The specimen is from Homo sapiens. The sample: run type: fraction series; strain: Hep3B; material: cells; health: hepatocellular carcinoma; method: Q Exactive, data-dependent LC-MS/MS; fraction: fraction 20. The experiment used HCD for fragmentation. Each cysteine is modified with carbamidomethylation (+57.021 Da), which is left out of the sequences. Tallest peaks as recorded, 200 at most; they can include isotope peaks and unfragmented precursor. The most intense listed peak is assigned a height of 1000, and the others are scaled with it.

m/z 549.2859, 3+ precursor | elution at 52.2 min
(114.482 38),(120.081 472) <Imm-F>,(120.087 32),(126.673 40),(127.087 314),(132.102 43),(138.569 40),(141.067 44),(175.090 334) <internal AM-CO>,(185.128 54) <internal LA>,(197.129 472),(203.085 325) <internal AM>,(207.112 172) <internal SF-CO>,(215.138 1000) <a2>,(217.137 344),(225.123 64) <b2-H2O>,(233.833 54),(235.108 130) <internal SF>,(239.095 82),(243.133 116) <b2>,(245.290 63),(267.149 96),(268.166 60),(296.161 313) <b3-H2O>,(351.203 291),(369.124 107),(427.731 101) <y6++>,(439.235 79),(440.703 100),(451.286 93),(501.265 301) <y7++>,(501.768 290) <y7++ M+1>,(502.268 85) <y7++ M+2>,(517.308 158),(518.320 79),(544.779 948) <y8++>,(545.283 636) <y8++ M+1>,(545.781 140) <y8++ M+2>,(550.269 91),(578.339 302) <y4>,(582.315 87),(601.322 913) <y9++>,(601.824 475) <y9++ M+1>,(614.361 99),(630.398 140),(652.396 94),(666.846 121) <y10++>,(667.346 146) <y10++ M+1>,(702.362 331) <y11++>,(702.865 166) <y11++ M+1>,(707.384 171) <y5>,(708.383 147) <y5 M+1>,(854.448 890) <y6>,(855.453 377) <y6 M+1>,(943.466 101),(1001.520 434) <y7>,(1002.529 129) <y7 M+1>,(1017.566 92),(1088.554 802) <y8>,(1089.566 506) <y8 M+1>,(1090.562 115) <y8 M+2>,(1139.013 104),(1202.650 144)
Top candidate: ELAMLSFFEQFRK
Probability: 0.99
Modifications: none
Chemical formula: C77H116N18O20S
Theoretical neutral mass: 1644.8334 Da
Mass error: +1.5 ppm
Explained intensity: 76%
Bonds covered: 8 of 12
Protein match: Exportin-7 (XPO7, Q9UIA9)
Species: Homo sapiens
Neutral mass: 1644.836 Da